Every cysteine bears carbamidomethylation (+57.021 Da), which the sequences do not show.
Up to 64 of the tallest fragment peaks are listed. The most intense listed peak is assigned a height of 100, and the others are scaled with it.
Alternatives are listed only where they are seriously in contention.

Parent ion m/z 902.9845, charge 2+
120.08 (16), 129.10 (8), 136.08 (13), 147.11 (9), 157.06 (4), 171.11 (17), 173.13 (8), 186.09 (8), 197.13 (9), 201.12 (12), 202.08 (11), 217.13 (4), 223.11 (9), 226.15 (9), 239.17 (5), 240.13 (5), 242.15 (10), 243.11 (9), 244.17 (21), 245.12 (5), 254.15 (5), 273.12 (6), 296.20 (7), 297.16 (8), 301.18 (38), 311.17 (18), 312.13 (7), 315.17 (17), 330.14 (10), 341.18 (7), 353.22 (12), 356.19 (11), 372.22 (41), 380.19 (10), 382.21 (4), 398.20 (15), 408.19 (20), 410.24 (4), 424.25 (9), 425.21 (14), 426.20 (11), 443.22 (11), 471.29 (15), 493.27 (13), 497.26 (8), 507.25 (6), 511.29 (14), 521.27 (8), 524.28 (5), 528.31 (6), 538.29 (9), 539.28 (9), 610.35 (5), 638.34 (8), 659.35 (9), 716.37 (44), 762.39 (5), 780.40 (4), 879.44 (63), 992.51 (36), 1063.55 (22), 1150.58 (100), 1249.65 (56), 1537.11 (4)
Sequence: LGANSLVSAIYGGMVAGPK (prob. 0.99)
Formula: C80H133N21O24S; Calculated monoisotopic mass: 1803.9553 Da; Error: -0.5 ppm; Measured neutral mass: 1803.954 Da
Peak labels: [(1150.58, "y12"), (879.44, "y9"), (1249.65, "y13"), (716.37, "y8"), (372.22, "y4"), (301.18, "y3"), (992.51, "y10"), (1063.55, "y11"), (244.17, "y2"), (315.17, "internal-NSL"), (171.11, "b2"), (471.29, "y5"), (425.21, "b5-H2O"), (136.08, "Y immonium"), (201.12, "internal-SL"), (356.19, "b4"), (202.08, "internal-NS"), (426.20, "b5-NH3"), (443.22, "b5"), (330.14, "internal-GANS"), (242.15, "b3"), (538.29, "b6-H2O"), (539.28, "b6-NH3"), (659.35, "y7"), (147.11, "y1"), (226.15, "y2-H2O"), (243.11, "internal-GAN"), (129.10, "y1-H2O"), (173.13, "internal-SL-CO"), (638.34, "b7-NH3"), (186.09, "internal-AN"), (297.16, "internal-NSL-H2O"), (273.12, "internal-ANS")]

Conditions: Protease for the digest: trypsin. Analysis was carried out on Q Exactive. These are deconvoluted peaks, so an ion of higher charge, the precursor included, can appear at its 1+ m/z.